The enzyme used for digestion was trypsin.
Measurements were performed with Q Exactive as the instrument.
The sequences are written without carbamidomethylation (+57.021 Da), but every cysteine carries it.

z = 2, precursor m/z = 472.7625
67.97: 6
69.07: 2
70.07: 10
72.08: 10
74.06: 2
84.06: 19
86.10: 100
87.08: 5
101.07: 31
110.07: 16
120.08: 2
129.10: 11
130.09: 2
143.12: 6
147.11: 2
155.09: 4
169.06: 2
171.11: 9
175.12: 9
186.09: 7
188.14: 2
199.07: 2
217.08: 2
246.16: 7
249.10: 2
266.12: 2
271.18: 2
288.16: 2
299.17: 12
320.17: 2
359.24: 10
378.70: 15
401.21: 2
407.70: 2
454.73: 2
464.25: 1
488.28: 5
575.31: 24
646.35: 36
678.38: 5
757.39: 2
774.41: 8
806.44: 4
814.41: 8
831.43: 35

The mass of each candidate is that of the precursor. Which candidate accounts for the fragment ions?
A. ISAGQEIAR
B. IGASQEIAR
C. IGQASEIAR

It's C: IGQASEIAR.

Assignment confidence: confident, 99%
Matched peaks:
  86.10 Imm-L/I
  101.07 Imm-Q
  143.12 a2
  171.11 b2
  175.12 y1
  186.09 int. GQ
  199.07 int. SE-H2O
  217.08 int. SE
  246.16 y2
  271.18 a3
  288.16 y5^2
  299.17 b3
  359.24 y3
  378.70 y7-H2O^2
  407.70 y8-NH3^2
  464.25 precursor-NH3^2
  488.28 y4
  575.31 y5
  646.35 y6
  757.39 y7-NH3
  774.41 y7
  814.41 y8-NH3
  831.43 y8